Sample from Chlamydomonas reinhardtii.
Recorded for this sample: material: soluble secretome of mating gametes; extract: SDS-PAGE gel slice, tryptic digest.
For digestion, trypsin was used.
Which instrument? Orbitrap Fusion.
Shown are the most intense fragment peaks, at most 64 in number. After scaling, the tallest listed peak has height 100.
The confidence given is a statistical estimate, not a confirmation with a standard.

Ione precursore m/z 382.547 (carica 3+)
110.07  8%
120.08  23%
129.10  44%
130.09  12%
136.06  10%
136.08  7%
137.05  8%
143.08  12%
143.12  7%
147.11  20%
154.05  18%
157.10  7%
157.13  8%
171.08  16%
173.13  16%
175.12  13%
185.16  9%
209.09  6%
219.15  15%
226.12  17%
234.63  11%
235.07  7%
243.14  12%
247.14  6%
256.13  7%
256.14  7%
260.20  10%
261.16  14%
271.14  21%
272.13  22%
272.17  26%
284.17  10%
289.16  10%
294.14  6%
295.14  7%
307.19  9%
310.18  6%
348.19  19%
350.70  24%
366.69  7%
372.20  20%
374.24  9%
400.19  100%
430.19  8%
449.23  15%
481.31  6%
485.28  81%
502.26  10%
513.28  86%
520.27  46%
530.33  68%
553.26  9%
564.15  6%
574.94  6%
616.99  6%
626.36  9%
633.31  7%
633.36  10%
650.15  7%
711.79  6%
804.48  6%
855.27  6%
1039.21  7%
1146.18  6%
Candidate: RDQILATSNK
Posterior probability: 99%
Modifications: none
Share of listed intensity explained: 49%
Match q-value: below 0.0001
Measured neutral mass: 1144.619 Da
Order not fixed by the main ion series: R1-D2
Fragment annotation:
b3	400.19
b4	513.28
a4	485.28
y5	520.27
y1-H2O	129.10
b2	272.13
y1	147.11
a3	372.20
y3	348.19
y4	449.23
y2	261.16
y1-NH3	130.09
y2-H2O	243.14
y6	633.36
y5-H2O	502.26
b5	626.36